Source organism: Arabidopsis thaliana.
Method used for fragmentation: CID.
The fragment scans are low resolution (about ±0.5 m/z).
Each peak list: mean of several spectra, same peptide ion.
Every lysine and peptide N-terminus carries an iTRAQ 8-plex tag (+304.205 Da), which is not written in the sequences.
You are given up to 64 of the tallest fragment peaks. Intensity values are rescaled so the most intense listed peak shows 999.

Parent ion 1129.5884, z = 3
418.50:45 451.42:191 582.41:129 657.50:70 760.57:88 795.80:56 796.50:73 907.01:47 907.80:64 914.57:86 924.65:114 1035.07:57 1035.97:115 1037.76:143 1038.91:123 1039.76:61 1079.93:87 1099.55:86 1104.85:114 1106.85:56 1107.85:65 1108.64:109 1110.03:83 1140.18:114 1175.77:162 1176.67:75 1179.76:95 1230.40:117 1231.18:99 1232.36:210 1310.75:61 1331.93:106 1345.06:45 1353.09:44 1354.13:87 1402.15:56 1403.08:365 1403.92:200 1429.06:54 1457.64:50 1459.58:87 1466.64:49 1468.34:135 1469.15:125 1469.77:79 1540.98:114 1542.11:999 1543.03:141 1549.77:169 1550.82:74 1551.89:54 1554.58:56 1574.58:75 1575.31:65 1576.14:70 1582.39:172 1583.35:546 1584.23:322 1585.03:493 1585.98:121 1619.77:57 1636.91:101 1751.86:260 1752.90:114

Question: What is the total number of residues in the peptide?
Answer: 25 residues.

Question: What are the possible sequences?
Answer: ILNDPELMTAFSDPEVMAALQDVMK
Match probability: 99%

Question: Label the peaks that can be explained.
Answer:
- b1+, 418.50
- y1+, 451.42
- y2+, 582.41
- b4+, 760.57
- y4+, 796.50
- y5+, 924.65
- y6+, 1037.76
- b7+, 1099.55
- b17++, 1104.85
- y7+, 1108.64
- b18++, 1140.18
- b19++, 1175.77
- y8+, 1179.76
- b20++, 1232.36
- y9+, 1310.75
- b9+, 1331.93
- b22++, 1354.13
- b23++ or b10+, 1403.08
- y23++, 1429.06
- b11+, 1549.77
- b11+ M+1, 1550.82
- b12+, 1636.91
- b13+, 1751.86
- b13+ M+1, 1752.90

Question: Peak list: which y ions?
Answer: y1, y2, y4, y5, y6, y7, y8, y9 and y23.

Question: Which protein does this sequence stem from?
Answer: FAM10 family protein At4g22670 (At4g22670, Q93YR3), residues 388 to 412.

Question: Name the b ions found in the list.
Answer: b1, b4, b7, b9, b11, b12, b13, b17, b18, b19, b20 and b22.